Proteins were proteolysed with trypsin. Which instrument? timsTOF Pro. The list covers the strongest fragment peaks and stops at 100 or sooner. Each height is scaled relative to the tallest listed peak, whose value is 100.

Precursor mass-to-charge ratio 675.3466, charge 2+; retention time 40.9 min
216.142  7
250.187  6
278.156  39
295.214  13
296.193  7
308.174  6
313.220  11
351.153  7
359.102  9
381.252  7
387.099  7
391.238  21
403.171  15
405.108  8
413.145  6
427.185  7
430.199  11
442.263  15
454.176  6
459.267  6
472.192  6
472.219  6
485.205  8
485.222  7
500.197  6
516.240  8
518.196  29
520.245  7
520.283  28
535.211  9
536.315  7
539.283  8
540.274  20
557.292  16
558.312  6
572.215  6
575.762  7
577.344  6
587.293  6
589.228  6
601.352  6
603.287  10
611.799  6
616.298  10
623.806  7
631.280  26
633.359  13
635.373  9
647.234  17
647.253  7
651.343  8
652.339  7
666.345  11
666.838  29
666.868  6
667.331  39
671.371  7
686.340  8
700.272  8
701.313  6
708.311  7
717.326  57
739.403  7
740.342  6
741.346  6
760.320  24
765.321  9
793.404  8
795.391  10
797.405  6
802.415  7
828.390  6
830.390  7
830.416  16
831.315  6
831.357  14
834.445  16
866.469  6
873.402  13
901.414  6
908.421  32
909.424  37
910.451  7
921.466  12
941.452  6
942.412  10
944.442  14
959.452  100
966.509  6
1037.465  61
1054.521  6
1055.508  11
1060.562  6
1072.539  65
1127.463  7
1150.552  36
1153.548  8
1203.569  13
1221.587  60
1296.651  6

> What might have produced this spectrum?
{"KALEDC(+57.02)IEIMK": "secure"}

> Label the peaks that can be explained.
959.452 b8; 1072.539 b9; 1037.465 y8; 1221.587 y10; 717.326 b6; 278.156 y2; 909.424 y7 isotope; 1150.552 y9; 908.421 y7; 666.838 parent-NH3^2+; 518.196 int(LEDC(+57.02)); 520.283 y4; 391.238 y3; 540.274 b5-NH3; 557.292 b5; 830.416 b7; 442.263 b4; 1203.569 b10; 295.214 b3-H2O; 633.359 y5; 313.220 b3; 1055.508 b9-NH3; 666.345 parent-H2O^2+; 942.412 b8-NH3; 405.108 int(EDC(+57.02)); 539.283 b5-H2O; 793.404 y6; 802.415 a7; 296.193 b3-NH3; 387.099 int(EDC(+57.02)-H2O); 941.452 b8-H2O; 1054.521 b9-H2O

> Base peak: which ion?
m/z: 959.452 | Ion: b8 | Description: the first 8 residues (KALEDCIE), charge 1+